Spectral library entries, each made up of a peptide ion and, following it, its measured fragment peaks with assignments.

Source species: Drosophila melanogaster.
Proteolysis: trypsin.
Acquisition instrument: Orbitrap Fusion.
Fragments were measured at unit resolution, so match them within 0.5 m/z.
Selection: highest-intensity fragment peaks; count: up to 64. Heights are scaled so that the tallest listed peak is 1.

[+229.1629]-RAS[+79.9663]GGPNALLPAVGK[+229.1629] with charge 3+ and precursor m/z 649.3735
mass:351.01 h:0.049
mass:376.24 h:0.238 ann:y1
mass:377.20 h:0.038 ann:y1 M+1
mass:388.94 h:0.028
mass:433.27 h:0.243 ann:y2
mass:434.33 h:0.025 ann:y2 M+1
mass:475.29 h:0.093 ann:b7²⁺
mass:510.70 h:0.084 ann:b8²⁺
mass:518.27 h:0.025 ann:b9-H3PO4²⁺
mass:526.28 h:0.038 ann:b3-H3PO4
mass:532.32 h:0.117 ann:y3
mass:553.23 h:0.036
mass:554.14 h:0.024
mass:556.84 h:0.029
mass:559.44 h:0.028
mass:565.77 h:0.050
mass:567.18 h:0.190 ann:b9²⁺
mass:568.11 h:0.038
mass:572.59 h:0.024
mass:574.64 h:0.101 ann:b10-H3PO4²⁺
mass:575.56 h:0.053
mass:589.34 h:0.029
mass:591.20 h:0.029
mass:600.26 h:0.033
mass:602.43 h:0.057
mass:603.58 h:0.073
mass:605.06 h:0.029 ann:y10²⁺
mass:610.07 h:0.086
mass:615.17 h:0.063
mass:616.89 h:0.117 ann:precursor-H3PO4³⁺
mass:622.95 h:0.072
mass:623.77 h:0.896 ann:b10²⁺
mass:624.66 h:0.075
mass:625.50 h:0.028
mass:627.44 h:0.023
mass:637.31 h:0.040
mass:638.38 h:0.100
mass:639.16 h:0.055
mass:640.49 h:0.026 ann:b5-H3PO4
mass:669.03 h:0.034
mass:672.62 h:0.043
mass:688.41 h:0.036
mass:691.60 h:0.028
mass:693.14 h:0.026
mass:699.30 h:0.029
mass:700.37 h:1.000 ann:y5
mass:701.38 h:0.180 ann:y5 M+1
mass:707.68 h:0.051
mass:708.28 h:0.040
mass:717.64 h:0.029
mass:757.28 h:0.074
mass:757.93 h:0.061
mass:760.54 h:0.026
mass:793.28 h:0.024
mass:805.31 h:0.026
mass:813.42 h:0.096 ann:y6
mass:814.62 h:0.030 ann:y6 M+1
mass:890.83 h:0.027
mass:926.88 h:0.047
mass:984.04 h:0.022
mass:984.96 h:0.024
mass:1133.58 h:0.047 ann:b9
mass:1246.84 h:0.140 ann:b10
mass:1248.07 h:0.030
Confidence in the match: 99%

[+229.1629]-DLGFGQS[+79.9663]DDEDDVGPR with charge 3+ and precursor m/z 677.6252
mass:272.37 h:0.116 ann:y5²⁺
mass:313.14 h:0.036
mass:329.13 h:1.000 ann:y3
mass:330.24 h:0.134
mass:331.70 h:0.046
mass:360.39 h:0.071
mass:428.14 h:0.157 ann:y4
mass:429.28 h:0.087
mass:458.23 h:0.257 ann:b2
mass:459.37 h:0.045 ann:b2 M+1
mass:515.27 h:0.123 ann:b3
mass:516.05 h:0.096
mass:543.20 h:0.101 ann:y5
mass:544.19 h:0.049 ann:y5 M+1
mass:573.56 h:0.060
mass:574.64 h:0.037
mass:624.24 h:0.050
mass:629.23 h:0.037
mass:632.98 h:0.040
mass:638.22 h:0.053 ann:b10-H3PO4²⁺
mass:639.16 h:0.333
mass:645.23 h:0.719 ann:precursor-H3PO4³⁺
mass:646.28 h:0.054
mass:650.56 h:0.046
mass:657.15 h:0.037
mass:658.24 h:0.428 ann:y6
mass:659.29 h:0.096 ann:y6 M+1
mass:662.42 h:0.450 ann:b4
mass:663.69 h:0.102
mass:665.95 h:0.074
mass:672.18 h:0.033
mass:687.83 h:0.060
mass:719.38 h:0.084 ann:b5
mass:720.54 h:0.079
mass:745.07 h:0.060
mass:754.24 h:0.036
mass:757.21 h:0.044
mass:759.36 h:0.036
mass:787.19 h:0.125 ann:y14²⁺ or y7
mass:788.07 h:0.055
mass:788.83 h:0.038
mass:793.61 h:0.049
mass:801.90 h:0.035
mass:802.56 h:0.399 ann:b12²⁺
mass:803.69 h:0.053
mass:829.16 h:0.036
mass:837.98 h:0.049
mass:843.14 h:0.049
mass:847.51 h:0.266 ann:b6
mass:848.46 h:0.086 ann:b6 M+1
mass:852.07 h:0.449 ann:b13²⁺
mass:852.94 h:0.085
mass:854.13 h:0.040
mass:856.13 h:0.037
mass:880.26 h:0.109 ann:b14²⁺
mass:902.38 h:0.151 ann:y8
mass:903.47 h:0.051 ann:y8 M+1
mass:942.40 h:0.039
mass:1017.28 h:0.078 ann:y9
mass:1129.24 h:0.047
mass:1146.51 h:0.043 ann:b9-H3PO4
mass:1184.51 h:0.057 ann:y10
mass:1245.52 h:0.048
mass:1603.28 h:0.037
Confidence in the match: 99%

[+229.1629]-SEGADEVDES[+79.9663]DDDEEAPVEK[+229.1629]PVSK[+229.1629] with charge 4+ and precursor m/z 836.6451
mass:330.35 h:0.100 ann:y4²⁺
mass:376.33 h:0.073 ann:y1
mass:459.70 h:0.050
mass:463.20 h:0.091 ann:y2
mass:464.14 h:0.076
mass:487.38 h:0.071
mass:508.95 h:0.182 ann:y5²⁺
mass:544.44 h:0.068 ann:y3-H2O
mass:573.29 h:0.166 ann:y6²⁺
mass:573.89 h:0.072
mass:574.67 h:0.063
mass:586.78 h:0.065
mass:642.24 h:0.050
mass:659.39 h:0.931 ann:y4
mass:660.30 h:0.495 ann:y4 M+1
mass:661.32 h:0.078
mass:670.69 h:0.048
mass:671.39 h:1.000 ann:y8²⁺ or b5-H2O
mass:672.32 h:0.282
mass:673.07 h:0.061
mass:683.41 h:0.332
mass:684.36 h:0.060
mass:707.01 h:0.452 ann:y9²⁺
mass:707.96 h:0.099
mass:713.09 h:0.085
mass:724.83 h:0.067
mass:757.18 h:0.069
mass:772.17 h:0.250
mass:789.17 h:0.062
mass:807.88 h:0.050
mass:809.66 h:0.098 ann:y17³⁺
mass:810.27 h:0.077
mass:812.51 h:0.087 ann:precursor-H3PO4⁴⁺
mass:818.34 h:0.186 ann:b6
mass:819.34 h:0.048 ann:b6 M+1
mass:864.14 h:0.051
mass:873.19 h:0.076
mass:879.85 h:0.079
mass:887.97 h:0.052
mass:895.97 h:0.158
mass:901.69 h:0.064
mass:917.45 h:0.547 ann:b7
mass:918.47 h:0.259 ann:b7 M+1
mass:919.56 h:0.080
mass:951.45 h:0.078
mass:953.02 h:0.253 ann:b16-H3PO4²⁺
mass:953.87 h:0.076
mass:966.67 h:0.137 ann:b15²⁺
mass:967.47 h:0.162
mass:992.80 h:0.063 ann:b16-H2O²⁺
mass:993.56 h:0.086
mass:1001.73 h:0.096 ann:b17-H3PO4²⁺ or b16²⁺
mass:1002.55 h:0.325
mass:1015.41 h:0.052
mass:1016.48 h:0.051
mass:1032.43 h:0.048 ann:b8
mass:1033.45 h:0.093
mass:1043.91 h:0.079
mass:1096.50 h:0.052
mass:1161.61 h:0.290 ann:b9
mass:1162.77 h:0.179 ann:b9 M+1
mass:1321.97 h:0.046
mass:1343.45 h:0.099 ann:b20²⁺
mass:1558.66 h:0.050 ann:b12
Confidence in the match: 99%

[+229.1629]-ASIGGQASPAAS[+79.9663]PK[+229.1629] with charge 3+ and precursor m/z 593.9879
mass:267.08 h:0.063
mass:268.04 h:0.068
mass:307.21 h:0.054 ann:y4-H3PO4²⁺
mass:309.25 h:0.057
mass:354.93 h:0.435
mass:356.03 h:1.000 ann:y4²⁺
mass:372.06 h:0.102
mass:376.39 h:0.095 ann:y1
mass:396.32 h:0.063
mass:398.11 h:0.054
mass:407.28 h:0.162
mass:408.12 h:0.063
mass:417.40 h:0.047
mass:440.05 h:0.817
mass:440.73 h:0.260
mass:442.68 h:0.107 ann:b8-H2O²⁺ or b8-NH3²⁺
mass:451.23 h:0.298 ann:b8²⁺
mass:452.05 h:0.049
mass:472.17 h:0.060
mass:473.35 h:0.961 ann:y2
mass:476.54 h:0.045
mass:483.65 h:0.128 ann:y7²⁺
mass:484.48 h:0.056
mass:490.94 h:0.097 ann:b9-H2O²⁺
mass:501.47 h:0.048
mass:506.18 h:0.282
mass:527.07 h:0.046
mass:535.22 h:0.073 ann:b10²⁺
mass:535.91 h:0.061
mass:555.48 h:0.071
mass:560.34 h:0.052
mass:561.34 h:0.557 ann:precursor-H3PO4³⁺
mass:562.18 h:0.098
mass:570.91 h:0.228 ann:b11²⁺
mass:576.75 h:0.046
mass:578.18 h:0.103
mass:579.55 h:0.047
mass:584.93 h:0.045
mass:600.55 h:0.059
mass:605.71 h:0.048
mass:610.49 h:0.044
mass:640.29 h:0.185 ann:y3
mass:641.45 h:0.067 ann:y3 M+1
mass:654.62 h:0.062
mass:699.51 h:0.073
mass:711.39 h:0.170 ann:y4
mass:712.83 h:0.057
mass:743.35 h:0.193 ann:b6
mass:766.04 h:0.046
mass:770.65 h:0.294
mass:782.03 h:0.049
mass:782.67 h:0.053
mass:814.49 h:0.169 ann:b7
mass:815.30 h:0.063 ann:b7 M+1
mass:843.30 h:0.065
mass:878.58 h:0.058
mass:879.40 h:0.589 ann:y6
mass:880.65 h:0.153
mass:883.67 h:0.075
mass:901.46 h:0.866 ann:b8
mass:902.49 h:0.249 ann:b8 M+1
mass:903.37 h:0.051
mass:1010.40 h:0.062
mass:1069.83 h:0.073
Confidence in the match: 99%